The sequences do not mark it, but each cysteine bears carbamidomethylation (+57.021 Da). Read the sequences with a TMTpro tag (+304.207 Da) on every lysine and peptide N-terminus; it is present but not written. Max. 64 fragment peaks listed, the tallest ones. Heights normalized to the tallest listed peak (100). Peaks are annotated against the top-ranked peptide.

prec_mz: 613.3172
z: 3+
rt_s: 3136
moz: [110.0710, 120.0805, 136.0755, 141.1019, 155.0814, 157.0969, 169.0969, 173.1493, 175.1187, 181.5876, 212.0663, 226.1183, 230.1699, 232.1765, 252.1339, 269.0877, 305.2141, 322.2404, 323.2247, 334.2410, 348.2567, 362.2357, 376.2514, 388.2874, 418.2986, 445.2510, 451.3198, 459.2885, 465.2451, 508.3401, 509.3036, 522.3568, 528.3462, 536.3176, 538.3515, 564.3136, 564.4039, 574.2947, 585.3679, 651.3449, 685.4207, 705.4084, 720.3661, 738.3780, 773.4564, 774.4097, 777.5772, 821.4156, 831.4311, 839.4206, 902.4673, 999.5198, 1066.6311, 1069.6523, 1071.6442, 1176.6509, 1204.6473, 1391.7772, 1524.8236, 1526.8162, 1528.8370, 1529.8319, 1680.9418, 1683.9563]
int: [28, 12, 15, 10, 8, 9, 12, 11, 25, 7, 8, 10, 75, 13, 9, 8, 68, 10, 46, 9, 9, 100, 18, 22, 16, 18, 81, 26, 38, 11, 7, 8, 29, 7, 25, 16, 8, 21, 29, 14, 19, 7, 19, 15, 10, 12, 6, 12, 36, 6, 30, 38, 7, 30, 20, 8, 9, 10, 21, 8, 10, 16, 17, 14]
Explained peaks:
175.1187: y(1)
226.1183: internal PAG
305.2141: cleaved tag
445.2510: y(4)
465.2451: b(1)
536.3176: a(2)
564.3136: b(2)
574.2947: y(5)
651.3449: b(3)
720.3661: b(4)-H2O
738.3780: b(4)
774.4097: y(7)
821.4156: b(5)-H2O
831.4311: y(8)
839.4206: b(5)
902.4673: y(9)
999.5198: y(10)
Leading candidate: CVSSTPAGSIEAQAR (near certain)
PTMs: only the fixed ones | Precursor mass error: -1.5 ppm | Source protein: Inactive tyrosine-protein kinase 7 (Ptk7, Q8BKG3) | Residues: 473-487 | Residues whose order the peaks leave open: S9-I10, A12-A14

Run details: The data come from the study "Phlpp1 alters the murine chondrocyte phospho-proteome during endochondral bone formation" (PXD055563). Derived from Mus musculus. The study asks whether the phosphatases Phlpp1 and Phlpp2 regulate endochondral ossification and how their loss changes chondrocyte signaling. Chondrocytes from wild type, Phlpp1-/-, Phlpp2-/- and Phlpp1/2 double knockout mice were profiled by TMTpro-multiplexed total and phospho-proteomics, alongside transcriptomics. Sample details: material: chondrocytes; extract: total protein (unenriched); fraction: 08. The enzyme used for digestion was trypsin. The experiment used Orbitrap Fusion Lumos as its mass spectrometer.